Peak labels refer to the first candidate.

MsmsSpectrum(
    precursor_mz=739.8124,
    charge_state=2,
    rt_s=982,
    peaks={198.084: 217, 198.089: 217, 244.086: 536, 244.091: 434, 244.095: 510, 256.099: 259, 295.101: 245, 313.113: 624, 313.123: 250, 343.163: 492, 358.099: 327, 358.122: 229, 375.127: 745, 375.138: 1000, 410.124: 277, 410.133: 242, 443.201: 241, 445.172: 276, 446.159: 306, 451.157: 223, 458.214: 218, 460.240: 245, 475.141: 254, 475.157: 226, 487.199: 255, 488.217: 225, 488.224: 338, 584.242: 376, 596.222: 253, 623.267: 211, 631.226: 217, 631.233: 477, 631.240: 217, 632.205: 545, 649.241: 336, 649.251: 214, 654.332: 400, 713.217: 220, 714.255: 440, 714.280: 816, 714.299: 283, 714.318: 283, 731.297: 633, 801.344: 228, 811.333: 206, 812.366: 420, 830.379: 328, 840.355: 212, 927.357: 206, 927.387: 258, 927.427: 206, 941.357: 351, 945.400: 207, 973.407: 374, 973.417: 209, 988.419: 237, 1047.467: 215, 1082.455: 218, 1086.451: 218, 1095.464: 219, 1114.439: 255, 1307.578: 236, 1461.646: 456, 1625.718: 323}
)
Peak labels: 649.241 y7, 244.091 b2 +QD, 375.138 b3 +M, 488.217 b4 +I, 731.297 b6 +NE, 830.379 b7 +V, 945.400 b8 +D, 445.172 y5-18, 446.159 y5-17, 631.233 y7-18, 632.205 y7-17, 973.407 y10-18, 1086.451 y11-18, 358.099 b3-17, 584.242 b5-18, 714.280 b6-17, 812.366 b7-18, 927.387 b8-18, 1114.439 b10-17, 343.163 NEV internal
Top hit: QDMINEVDADGNGT
Chance of being right: 90%
Modifications: none; Error: +7.5 ppm; Explained intensity: 40%; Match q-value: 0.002; From protein: Calmodulin-1 (CALM1, P0DP23); Location: 50-63; Organism: Homo sapiens; Neutral mass: 1477.610 Da; Residues whose order the peaks leave open: Q1-D2, N5-E6, A9-T14

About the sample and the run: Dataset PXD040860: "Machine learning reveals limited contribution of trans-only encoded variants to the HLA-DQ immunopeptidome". In terms of species, the sample is from Homo sapiens. Conditions of this sample: run type: fraction series; strain: IHW09023; material: HLA-homozygous B lymphoblastoid cells; medium: RPMI with 15% fetal bovine serum and sodium pyruvate; extract: HLA-DQ-bound peptides (SPVL3 antibody affinity eluate); fraction: RP-HPLC fraction 18. The analysis was done without digesting the sample with a protease. The instrument used was TripleTOF 5600.